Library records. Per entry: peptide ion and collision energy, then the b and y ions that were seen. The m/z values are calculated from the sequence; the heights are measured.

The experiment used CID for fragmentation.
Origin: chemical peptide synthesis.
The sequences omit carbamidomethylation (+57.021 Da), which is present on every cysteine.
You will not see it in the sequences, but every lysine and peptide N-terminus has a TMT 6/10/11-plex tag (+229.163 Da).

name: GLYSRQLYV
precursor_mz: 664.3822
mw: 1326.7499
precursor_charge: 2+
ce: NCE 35
MZ: [281.150, 287.192, 394.234, 400.276, 403.740, 467.769, 524.311, 563.339, 605.843, 650.371, 678.393, 765.425, 806.472, 928.489, 934.531, 1041.573, 1047.615, 1210.678]
int: [7, 7, 1, 12, 25, 22, 40, 19, 100, 12, 3, 9, 9, 15, 2, 5, 6, 1]
label: ["y_2", "b_1", "y_3", "b_2", "b_5++", "b_6++", "b_7++", "b_3", "b_8++", "b_4", "y_5", "y_6", "b_5", "y_7", "b_6", "y_8", "b_7", "b_8"]

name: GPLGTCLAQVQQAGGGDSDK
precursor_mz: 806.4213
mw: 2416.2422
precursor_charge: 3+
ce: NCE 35
MZ: [287.192, 375.695, 376.276, 432.717, 468.235, 491.303, 497.328, 532.265, 554.350, 578.335, 596.294, 645.828, 655.398, 693.362, 709.857, 745.376, 750.383, 807.405, 815.428, 864.426, 881.933, 928.512, 935.463, 999.549, 1063.522, 1066.036, 1127.608, 1191.580, 1226.677, 1354.735]
int: [11, 3, 55, 5, 5, 13, 8, 5, 3, 26, 11, 8, 5, 24, 8, 5, 29, 3, 8, 100, 5, 16, 42, 18, 13, 8, 26, 11, 32, 8]
label: ["b_1", "y_5++", "y_1", "y_7++", "y_8++", "y_2", "b_3", "y_9++", "b_4", "y_3", "y_10++", "y_11++", "b_5", "y_4", "y_12++", "y_13++", "y_5", "y_6", "b_6", "y_7", "y_15++", "b_7", "y_8", "b_8", "y_9", "y_19++", "b_9", "y_10", "b_10", "b_11"]

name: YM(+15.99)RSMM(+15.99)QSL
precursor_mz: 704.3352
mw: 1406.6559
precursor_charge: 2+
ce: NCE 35
MZ: [219.134, 347.193, 392.205, 393.234, 457.725, 494.228, 508.222, 531.243, 540.269, 595.272, 625.268, 638.788, 783.402, 868.402, 914.443, 1015.437, 1061.478, 1189.536]
int: [5, 4, 4, 13, 7, 11, 5, 25, 11, 71, 29, 100, 5, 7, 9, 11, 5, 9]
label: ["y_2", "y_3", "b_4++", "b_1", "b_5++", "y_4", "y_8++", "b_6++", "b_2", "b_7++", "y_5", "b_8++", "b_4", "y_7", "b_5", "y_8", "b_6", "b_7"]